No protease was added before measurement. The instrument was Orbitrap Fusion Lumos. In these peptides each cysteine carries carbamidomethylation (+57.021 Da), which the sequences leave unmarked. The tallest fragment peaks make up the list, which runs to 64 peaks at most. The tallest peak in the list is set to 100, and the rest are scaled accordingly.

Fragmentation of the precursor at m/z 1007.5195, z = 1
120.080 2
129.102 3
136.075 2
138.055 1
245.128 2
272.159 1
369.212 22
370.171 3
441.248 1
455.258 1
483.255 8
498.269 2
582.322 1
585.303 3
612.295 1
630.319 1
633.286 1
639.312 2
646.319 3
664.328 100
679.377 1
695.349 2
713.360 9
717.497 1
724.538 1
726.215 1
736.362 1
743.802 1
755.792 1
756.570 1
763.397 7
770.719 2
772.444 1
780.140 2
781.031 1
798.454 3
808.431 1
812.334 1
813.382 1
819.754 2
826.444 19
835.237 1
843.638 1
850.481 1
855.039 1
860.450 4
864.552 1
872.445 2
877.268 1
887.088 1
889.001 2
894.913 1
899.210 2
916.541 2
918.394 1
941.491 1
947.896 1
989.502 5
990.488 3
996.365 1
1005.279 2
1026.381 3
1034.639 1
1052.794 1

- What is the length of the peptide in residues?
  It has 9 residues.

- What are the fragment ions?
  664.328 is y6; 763.397 is y7 +V; 860.450 is y8 +P; 245.128 is b2 +FP; 441.248 is b4 +VP; 498.269 is b5 +G; 585.303 is b6 +S; 713.360 is b7 +Q; 826.444 is b8 +L; 646.319 is y6-H2O; 695.349 is b7-H2O; 808.431 is b8-H2O; 798.454 is a8; 989.502 is prec-H2O; 990.488 is prec-NH3; 370.171 is int. PGSQ; 483.255 is int. PGSQL; 120.080 is imm. F; 136.075 is imm. Y

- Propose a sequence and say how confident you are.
  1. FPVPGSQLY	99%